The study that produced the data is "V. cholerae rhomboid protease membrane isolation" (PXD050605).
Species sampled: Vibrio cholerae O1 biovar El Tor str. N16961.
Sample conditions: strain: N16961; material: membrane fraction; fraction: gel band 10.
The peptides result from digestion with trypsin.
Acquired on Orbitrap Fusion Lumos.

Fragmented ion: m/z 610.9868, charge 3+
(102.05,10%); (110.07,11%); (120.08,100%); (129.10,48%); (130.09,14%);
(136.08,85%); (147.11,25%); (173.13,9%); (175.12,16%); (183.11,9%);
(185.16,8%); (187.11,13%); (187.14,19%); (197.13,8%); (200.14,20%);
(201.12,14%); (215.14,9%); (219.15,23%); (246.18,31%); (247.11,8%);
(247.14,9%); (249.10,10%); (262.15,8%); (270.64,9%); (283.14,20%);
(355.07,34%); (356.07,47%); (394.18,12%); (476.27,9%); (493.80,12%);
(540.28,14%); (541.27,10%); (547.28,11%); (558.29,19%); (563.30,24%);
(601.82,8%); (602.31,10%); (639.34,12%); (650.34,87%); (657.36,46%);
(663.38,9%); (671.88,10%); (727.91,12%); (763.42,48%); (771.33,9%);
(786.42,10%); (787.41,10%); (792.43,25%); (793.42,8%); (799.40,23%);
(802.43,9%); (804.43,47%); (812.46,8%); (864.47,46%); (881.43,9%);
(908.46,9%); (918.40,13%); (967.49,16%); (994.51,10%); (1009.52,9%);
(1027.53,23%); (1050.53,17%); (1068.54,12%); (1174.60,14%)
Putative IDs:
1. KEAQTVFYTLSSTEVK: firm
Modified residues: none
Calculated mass: 1829.9411 Da
Cleavages seen: 11 of 15
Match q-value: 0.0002
Protein's organism: Vibrio cholerae
Peaks accounted for:
120.08	F immonium
650.34	y6
136.08	Y immonium
129.10	y1-H2O
763.42	y7
804.43	b7
864.47	y8
657.36	b6
246.18	y2
147.11	y1
563.30	y5
219.15	int(VF-CO)
1027.53	y9
187.14	int(TL-CO)
558.29	b5
1050.53	b9-H2O
967.49	b8
540.28	b5-H2O
1174.60	y10
130.09	y1-NH3
201.12	int(TV)
1068.54	b9
639.34	b6-H2O
787.41	y14 2+
102.05	E immonium
786.42	b7-H2O
476.27	y4
173.13	int(TV-CO)
247.14	int(VF)
215.14	int(TL)
183.11	int(TV-H2O)
270.64	b5-H2O 2+
1009.52	y9-H2O
197.13	int(TL-H2O)